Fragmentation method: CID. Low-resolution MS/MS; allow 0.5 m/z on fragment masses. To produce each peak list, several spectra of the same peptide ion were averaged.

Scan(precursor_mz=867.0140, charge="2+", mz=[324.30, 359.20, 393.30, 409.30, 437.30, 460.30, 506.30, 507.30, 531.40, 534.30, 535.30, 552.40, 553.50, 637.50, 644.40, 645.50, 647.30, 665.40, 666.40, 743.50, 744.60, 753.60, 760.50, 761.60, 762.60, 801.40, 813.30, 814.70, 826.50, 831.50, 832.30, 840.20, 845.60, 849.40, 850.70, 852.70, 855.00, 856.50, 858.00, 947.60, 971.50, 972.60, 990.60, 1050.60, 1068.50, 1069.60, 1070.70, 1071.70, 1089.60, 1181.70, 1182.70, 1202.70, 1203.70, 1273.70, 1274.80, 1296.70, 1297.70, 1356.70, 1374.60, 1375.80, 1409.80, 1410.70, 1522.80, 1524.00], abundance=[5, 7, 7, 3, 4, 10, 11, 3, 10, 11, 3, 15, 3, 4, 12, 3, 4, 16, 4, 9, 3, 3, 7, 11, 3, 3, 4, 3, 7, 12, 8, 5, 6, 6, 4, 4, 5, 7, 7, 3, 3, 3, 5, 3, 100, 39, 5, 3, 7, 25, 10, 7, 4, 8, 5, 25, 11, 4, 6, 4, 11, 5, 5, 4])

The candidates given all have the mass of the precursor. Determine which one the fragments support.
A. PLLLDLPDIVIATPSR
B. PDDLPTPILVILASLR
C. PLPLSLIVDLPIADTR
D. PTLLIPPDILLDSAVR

Pick A, PLLLDLPDIVIATPSR.

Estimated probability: 99%
Fragment matches: y10 (1068.50), y10 M+1 (1069.60), y11 (1181.70), y12 (1296.70), b6 (665.40), b5 (552.40), y6 (644.40), y13 (1409.80), b5-H2O (534.30), y12 M+1 (1297.70), y4 (460.30), y5 (531.40), y11 M+1 (1182.70), y7 (743.50), b12 (1273.70), y8 (856.50), b11 (1202.70), y3 (359.20), precursor-H2O++ (858.00), b10 (1089.60), b3 (324.30), b9 (990.60), y13 M+1 (1410.70), b12 M+1 (1274.80), y14 (1522.80), b6 M+1 (666.40), a6 (637.50), b4 (437.30), b11 M+1 (1203.70), y14 M+1 (1524.00), y9 (971.50), b5-H2O M+1 (535.30), y10-H2O (1050.60), y6 M+1 (645.50), a4 (409.30), b5 M+1 (553.50)